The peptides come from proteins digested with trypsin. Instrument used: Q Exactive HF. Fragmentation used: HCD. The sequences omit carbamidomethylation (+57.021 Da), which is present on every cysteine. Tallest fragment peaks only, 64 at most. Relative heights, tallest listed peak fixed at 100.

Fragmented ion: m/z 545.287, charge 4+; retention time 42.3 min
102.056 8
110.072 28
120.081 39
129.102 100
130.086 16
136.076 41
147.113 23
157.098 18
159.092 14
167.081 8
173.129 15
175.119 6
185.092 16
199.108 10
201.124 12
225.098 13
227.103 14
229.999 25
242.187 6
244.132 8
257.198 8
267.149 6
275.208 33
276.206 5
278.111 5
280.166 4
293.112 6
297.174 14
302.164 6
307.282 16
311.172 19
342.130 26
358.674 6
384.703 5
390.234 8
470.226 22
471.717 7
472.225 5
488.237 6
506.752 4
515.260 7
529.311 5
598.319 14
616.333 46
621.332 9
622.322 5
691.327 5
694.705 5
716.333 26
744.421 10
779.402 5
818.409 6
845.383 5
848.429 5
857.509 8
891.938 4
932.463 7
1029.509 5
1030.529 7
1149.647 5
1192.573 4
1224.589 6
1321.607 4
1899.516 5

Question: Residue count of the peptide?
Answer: 18 residues in total.

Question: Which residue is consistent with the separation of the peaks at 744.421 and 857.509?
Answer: The distance between the peaks is 113.088, which fits the residue mass of leucine or isoleucine (L/I), 113.084.

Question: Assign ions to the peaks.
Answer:
147.113 → y1
275.208 → y2
390.234 → y3
616.333 → y5
744.421 → y6
857.509 → y7
779.402 → y12++
185.092 → b2
621.332 → b6
311.172 → b6++
384.703 → b7++
1029.509 → b9
515.260 → b9++
1192.573 → b10
1321.607 → b11
129.102 → y1-H2O
130.086 → y1-NH3
257.198 → y2-H2O
598.319 → y5-H2O
932.463 → y15-NH3++
167.081 → b2-H2O
280.166 → b3-H2O
302.164 → b6-H2O++
506.752 → b9-NH3++
157.098 → a2
173.129 → SI-CO internal
199.108 → PE-CO internal
201.124 → SI internal
225.098 → SH internal
227.103 → PE internal
242.187 → IK internal
278.111 → NY internal
293.112 → YE internal
342.130 → PED internal
470.226 → KPED internal
102.056 → immonium E
110.072 → immonium H
120.081 → immonium F
136.076 → immonium Y

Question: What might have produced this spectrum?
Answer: PSIVSHFFNYEIKPEDKK
Match probability: 99%

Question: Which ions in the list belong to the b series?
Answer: b2, b6, b7, b9, b10 and b11.